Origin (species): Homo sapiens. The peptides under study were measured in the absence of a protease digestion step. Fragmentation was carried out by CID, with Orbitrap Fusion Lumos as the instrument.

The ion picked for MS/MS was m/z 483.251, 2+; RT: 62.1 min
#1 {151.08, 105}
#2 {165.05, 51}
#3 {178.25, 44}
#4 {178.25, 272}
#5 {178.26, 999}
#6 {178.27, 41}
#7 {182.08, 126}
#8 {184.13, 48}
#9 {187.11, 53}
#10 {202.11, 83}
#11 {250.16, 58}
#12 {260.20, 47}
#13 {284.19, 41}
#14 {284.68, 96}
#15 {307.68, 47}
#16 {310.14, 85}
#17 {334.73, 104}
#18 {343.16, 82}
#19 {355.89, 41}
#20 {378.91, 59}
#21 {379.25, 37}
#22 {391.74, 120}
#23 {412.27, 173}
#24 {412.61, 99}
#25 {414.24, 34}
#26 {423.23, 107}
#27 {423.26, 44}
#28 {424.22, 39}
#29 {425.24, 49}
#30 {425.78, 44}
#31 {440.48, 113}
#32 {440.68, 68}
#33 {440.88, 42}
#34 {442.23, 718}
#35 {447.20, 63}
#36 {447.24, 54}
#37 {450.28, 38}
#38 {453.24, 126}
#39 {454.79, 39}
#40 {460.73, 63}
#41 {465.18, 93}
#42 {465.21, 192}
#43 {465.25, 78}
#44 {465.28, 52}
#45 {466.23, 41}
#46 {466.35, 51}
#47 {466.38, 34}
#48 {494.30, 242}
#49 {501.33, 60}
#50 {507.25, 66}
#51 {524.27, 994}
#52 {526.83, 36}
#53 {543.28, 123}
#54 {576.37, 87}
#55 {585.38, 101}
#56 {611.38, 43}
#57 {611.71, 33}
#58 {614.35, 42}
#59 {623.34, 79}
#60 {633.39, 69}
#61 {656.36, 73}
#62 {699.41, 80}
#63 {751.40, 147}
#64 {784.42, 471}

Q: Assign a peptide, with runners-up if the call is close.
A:
1) DVGAVTLQY, 0.99

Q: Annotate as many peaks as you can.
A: 182.08 = y1, 187.11 = a2, 310.14 = y2, 343.16 = b4, 414.24 = a5, 423.23 = y3, 424.22 = b5-H2O, 442.23 = b5, 507.25 = y4-NH3, 524.27 = y4, 543.28 = b6, 623.34 = y5, 656.36 = b7, 751.40 = y7, 784.42 = b8

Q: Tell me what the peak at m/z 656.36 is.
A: m/z 656.36 represents b7, namely the first 7 residues (DVGAVTL), charge 1+.

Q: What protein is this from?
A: SCY1-like protein 2 (SCYL2, Q6P3W7), residues 329 to 337.

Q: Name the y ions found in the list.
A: y1, y2, y3, y4, y5 and y7.

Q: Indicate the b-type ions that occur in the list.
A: b4, b5, b6, b7 and b8.